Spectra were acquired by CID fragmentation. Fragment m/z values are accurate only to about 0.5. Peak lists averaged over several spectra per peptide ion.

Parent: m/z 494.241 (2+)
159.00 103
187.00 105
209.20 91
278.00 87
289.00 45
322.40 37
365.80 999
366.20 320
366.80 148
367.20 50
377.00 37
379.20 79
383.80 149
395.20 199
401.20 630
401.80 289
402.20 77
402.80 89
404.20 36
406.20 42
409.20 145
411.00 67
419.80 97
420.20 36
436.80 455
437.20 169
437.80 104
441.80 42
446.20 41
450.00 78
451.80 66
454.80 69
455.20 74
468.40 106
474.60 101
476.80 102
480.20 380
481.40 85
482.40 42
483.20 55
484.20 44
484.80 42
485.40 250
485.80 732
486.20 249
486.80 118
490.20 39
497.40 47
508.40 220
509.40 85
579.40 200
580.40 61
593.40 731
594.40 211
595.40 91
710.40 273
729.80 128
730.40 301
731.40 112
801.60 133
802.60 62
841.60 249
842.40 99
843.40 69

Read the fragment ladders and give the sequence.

Taking the precursor at m/z 494.241 with its charge of 2+, we get a neutral mass of 986.467 Da.

Stepping through the y ions from the C-terminus, beginning from water plus a proton (19.018):
y2 278.00: +258.98 = a gap (could be C + R, or K/Q + M, in either order)
y3 409.20: +131.20 = M
y4 480.20: +71.00 = A
y5 593.40: +113.20 = L/I
y6 730.40: +137.00 = H
y7 801.60: +71.20 = A
Gap from the last y ion to MH+: 185.87 = a gap (could be W, or A + D, or E + G, or S + V, in either order)

With a proton (1.007) as the starting point, the b ladder from the N-terminus reads:
b? 187.00: +185.99 = a gap (could be W, or A + D, or E + G, or S + V, in either order)
b? 395.20: +208.20 = a gap (could be A + H, in either order)
b? 508.40: +113.20 = L/I
b? 579.40: +71.00 = A
b? 710.40: +131.00 = M
b? 841.60: +131.20 = M
From: last b ion; to: whole peptide (MH+ - H2O); difference: 127.86 = K/Q

So far the sequence reads <185.99>AHLAMM(K/Q), with masses in place of the unread parts. Read L as L or I.

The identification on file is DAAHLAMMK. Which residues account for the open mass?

Gap 185.99 -> DA (186.064)
Whole peptide: calculated 986.468 Da, measured 986.467.

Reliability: very high
Annotation:
| m/z | ion |
|---|---|
| 159.00 | a2 |
| 187.00 | b2 |
| 278.00 | y2 |
| 365.80 | y6++ |
| 395.20 | b4 |
| 401.20 | y7++ |
| 409.20 | y3 |
| 436.80 | y8++ |
| 480.20 | y4 |
| 481.40 | y4 M+1 |
| 485.40 | prec-H2O++ |
| 490.20 | b5-H2O |
| 508.40 | b5 |
| 509.40 | b5 M+1 |
| 579.40 | b6 |
| 580.40 | b6 M+1 |
| 593.40 | y5 |
| 594.40 | y5 M+1 |
| 710.40 | b7 |
| 730.40 | y6 |
| 731.40 | y6 M+1 |
| 801.60 | y7 |
| 802.60 | y7 M+1 |
| 841.60 | b8 |
| 842.40 | b8 M+1 |